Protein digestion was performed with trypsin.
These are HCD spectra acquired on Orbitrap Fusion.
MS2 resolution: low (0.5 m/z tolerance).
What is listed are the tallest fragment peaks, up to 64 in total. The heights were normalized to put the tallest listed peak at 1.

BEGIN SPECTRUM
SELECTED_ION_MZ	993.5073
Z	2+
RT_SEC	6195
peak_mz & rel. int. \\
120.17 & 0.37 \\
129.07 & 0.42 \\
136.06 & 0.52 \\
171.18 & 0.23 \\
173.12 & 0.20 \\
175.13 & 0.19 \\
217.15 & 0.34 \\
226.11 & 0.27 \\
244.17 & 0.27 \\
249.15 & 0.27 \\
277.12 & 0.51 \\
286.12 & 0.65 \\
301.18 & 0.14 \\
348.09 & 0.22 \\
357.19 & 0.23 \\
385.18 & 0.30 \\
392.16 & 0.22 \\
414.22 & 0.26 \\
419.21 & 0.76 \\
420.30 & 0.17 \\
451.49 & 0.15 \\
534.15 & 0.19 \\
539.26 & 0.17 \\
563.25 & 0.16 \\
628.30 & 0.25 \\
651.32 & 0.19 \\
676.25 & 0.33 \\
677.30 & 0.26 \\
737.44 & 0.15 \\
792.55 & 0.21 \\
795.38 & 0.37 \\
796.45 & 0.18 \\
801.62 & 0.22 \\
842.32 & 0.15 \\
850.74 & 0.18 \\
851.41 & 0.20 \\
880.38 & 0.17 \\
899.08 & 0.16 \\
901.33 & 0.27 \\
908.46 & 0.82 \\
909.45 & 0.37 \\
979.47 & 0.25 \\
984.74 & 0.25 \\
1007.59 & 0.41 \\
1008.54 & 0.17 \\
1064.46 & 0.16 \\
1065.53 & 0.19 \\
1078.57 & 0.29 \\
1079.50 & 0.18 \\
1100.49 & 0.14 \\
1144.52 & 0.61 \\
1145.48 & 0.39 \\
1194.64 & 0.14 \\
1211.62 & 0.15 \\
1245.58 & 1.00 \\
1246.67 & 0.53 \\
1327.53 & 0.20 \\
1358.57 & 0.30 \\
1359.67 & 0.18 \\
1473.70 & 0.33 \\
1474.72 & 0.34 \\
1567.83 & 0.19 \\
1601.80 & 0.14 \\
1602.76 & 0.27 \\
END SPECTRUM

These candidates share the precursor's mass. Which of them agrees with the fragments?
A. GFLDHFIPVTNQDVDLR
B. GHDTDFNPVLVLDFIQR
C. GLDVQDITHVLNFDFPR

GLDVQDITHVLNFDFPR, labeled C. A count of matched b and y ions gives 2 for A, 3 for B and 22 for C.

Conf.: very strong, 99%
Assigned peaks:
mz,ion
1245.58,y10
908.46,y7
419.21,y3
286.12,b3
1144.52,y9
1246.67,y10 iso1
1007.59,y8
1145.48,y9 iso1
120.17,immonium F
909.45,y7 iso1
795.38,y6
1474.72,y12 iso1
1473.70,y12
1358.57,y11
385.18,b4
1078.57,b10
628.30,b6
984.74,precursor-H2O^2
979.47,b9
171.18,b2
357.19,a4
801.62,y13^2
792.55,y13-H2O^2
851.41,y14^2
1567.83,b14
534.15,y4
175.13,y1
1079.50,b10 iso1
796.45,y6 iso1
1359.67,y11 iso1
420.30,y3 iso1
1008.54,y8 iso1
842.32,b8
737.44,y12^2
1601.80,y13